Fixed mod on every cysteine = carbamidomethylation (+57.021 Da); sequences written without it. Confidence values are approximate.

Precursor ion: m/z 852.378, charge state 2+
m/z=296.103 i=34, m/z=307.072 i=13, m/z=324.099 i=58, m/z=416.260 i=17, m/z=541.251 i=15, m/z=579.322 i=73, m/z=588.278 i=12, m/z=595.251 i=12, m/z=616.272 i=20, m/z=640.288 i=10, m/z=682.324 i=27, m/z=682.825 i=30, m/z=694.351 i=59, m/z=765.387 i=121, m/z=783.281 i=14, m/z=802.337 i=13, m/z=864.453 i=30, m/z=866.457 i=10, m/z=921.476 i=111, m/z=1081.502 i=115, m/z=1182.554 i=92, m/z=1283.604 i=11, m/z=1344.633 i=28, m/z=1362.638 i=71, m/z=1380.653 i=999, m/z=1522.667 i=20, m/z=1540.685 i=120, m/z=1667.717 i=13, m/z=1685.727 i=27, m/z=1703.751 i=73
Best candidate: YCPTTCGVADYLQR, very strong
PTMs: only the fixed ones
Calculated monoisotopic mass: 1702.7443 Da
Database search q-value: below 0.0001
Fragment ions:
ion	m/z
a2	296.103
b2	324.099
y3	416.260
y9²⁺	541.251
y4	579.322
internal-PTTCGV	616.272
y5	694.351
y6	765.387
b6	783.281
y7	864.453
y8	921.476
y9	1081.502
y10	1182.554
y11	1283.604
y12-H2O	1362.638
y12	1380.653
y13-H2O	1522.667
y13	1540.685
precursor	1703.751

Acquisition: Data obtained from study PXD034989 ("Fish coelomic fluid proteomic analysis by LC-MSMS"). Proteins were proteolysed with trypsin. Measured on timsTOF Pro.